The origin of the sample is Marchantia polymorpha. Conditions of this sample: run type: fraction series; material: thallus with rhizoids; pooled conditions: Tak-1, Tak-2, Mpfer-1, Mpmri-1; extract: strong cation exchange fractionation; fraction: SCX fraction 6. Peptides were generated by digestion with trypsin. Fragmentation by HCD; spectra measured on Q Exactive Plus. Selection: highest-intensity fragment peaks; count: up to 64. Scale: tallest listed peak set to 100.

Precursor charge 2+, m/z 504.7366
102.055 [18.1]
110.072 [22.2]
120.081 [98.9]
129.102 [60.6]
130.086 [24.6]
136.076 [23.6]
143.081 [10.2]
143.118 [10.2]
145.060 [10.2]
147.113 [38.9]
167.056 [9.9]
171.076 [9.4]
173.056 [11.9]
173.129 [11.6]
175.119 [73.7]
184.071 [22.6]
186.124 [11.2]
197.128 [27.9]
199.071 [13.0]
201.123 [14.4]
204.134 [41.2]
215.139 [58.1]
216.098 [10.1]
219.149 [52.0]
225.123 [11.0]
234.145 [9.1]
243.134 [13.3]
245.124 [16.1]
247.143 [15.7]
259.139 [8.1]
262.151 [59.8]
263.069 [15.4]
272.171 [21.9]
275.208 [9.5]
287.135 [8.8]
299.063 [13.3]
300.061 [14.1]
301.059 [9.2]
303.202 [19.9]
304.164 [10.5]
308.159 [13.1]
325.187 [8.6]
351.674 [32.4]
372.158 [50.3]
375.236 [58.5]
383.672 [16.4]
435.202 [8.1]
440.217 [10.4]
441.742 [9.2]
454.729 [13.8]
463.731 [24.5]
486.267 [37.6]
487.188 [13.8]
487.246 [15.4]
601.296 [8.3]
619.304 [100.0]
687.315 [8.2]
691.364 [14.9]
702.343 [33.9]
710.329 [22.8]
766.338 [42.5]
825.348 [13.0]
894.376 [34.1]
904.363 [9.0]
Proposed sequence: ELM(+15.99)DEISR - 0.99
Modified residues: oxidation on M3
Elemental formula: C40H69N11O17S
Theoretical neutral mass: 1007.4594 Da
Backbone bonds with an ion: 6 of 7
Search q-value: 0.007
Neutral mass: 1007.459 Da
Residues whose order the peaks leave open: D4-E5
Fragment assignments:
102.055 a1
175.119 y1
215.139 a2
225.123 b2-18
243.134 b2
245.124 y2-17
262.151 y2
351.674 y6-64^2+
372.158 b3-18
375.236 y3
383.672 y6^2+
440.217 y7^2+
486.267 y4-18
487.188 b4-18
487.246 y4-17
601.296 y5-18
619.304 y5
702.343 y6-64
766.338 y6